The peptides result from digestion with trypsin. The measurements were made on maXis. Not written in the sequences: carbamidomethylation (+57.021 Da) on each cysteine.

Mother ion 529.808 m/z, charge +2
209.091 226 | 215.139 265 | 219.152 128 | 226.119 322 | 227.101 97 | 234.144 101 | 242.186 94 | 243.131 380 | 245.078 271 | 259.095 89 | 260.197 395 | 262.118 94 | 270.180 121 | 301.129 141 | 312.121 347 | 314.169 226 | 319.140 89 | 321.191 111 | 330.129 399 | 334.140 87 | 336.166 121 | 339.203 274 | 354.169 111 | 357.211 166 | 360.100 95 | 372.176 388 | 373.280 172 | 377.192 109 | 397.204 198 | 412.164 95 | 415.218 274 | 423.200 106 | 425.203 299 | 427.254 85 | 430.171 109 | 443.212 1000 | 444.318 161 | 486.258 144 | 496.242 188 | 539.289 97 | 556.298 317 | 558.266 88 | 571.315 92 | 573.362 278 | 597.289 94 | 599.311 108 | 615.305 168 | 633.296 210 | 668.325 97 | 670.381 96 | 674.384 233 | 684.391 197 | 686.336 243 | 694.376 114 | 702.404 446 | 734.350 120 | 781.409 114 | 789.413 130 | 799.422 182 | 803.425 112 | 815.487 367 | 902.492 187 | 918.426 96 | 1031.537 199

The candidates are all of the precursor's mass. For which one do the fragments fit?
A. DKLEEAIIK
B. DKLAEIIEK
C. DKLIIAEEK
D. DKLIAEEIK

(A)
Matched b and y ions by option: 11 for A, 4 for B, 3 for C and 6 for D.

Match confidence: 0.99
Marked peaks: b2-H2O (226.119) | b2-NH3 (227.101) | y2-H2O (242.186) | y2 (260.197) | int(EEA-H2O) (312.121) | int(EAI) (314.169) | int(EEA) (330.129) | b3-H2O (339.203) | int(LEE-H2O) (354.169) | b3 (357.211) | int(LEE) (372.176) | y3 (373.280) | int(EAII) (427.254) | int(LEEA) (443.212) | y4 (444.318) | b4 (486.258) | y5 (573.362) | b5-H2O (597.289) | b5 (615.305) | b6-H2O (668.325) | y6-H2O (684.391) | b6 (686.336) | y6 (702.404) | b7-H2O (781.409) | b7 (799.422) | y7 (815.487)